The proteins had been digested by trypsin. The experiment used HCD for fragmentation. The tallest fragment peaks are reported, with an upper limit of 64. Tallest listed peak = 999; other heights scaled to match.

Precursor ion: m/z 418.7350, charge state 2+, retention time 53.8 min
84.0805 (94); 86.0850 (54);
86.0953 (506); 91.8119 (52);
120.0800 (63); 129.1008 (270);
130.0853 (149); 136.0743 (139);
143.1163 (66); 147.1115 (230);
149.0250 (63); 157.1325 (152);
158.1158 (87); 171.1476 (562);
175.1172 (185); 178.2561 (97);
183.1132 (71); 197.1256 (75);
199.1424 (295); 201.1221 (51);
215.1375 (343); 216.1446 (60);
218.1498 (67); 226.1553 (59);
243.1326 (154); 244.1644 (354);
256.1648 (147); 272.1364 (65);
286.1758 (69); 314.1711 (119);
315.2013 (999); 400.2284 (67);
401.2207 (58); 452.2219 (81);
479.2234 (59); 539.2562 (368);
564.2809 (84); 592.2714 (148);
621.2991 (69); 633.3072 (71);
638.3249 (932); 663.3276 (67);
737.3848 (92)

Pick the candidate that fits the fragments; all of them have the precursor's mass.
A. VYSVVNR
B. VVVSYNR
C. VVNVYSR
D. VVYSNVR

B, sequence VVVSYNR.

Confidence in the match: secure
What each peak is: 136.0743 [immonium Y], 171.1476 [a2], 175.1172 [y1], 199.1424 [b2], 272.1364 [y2-NH3], 286.1758 [internal VVS], 452.2219 [y3], 539.2562 [y4], 621.2991 [y5-NH3], 638.3249 [y5], 737.3848 [y6]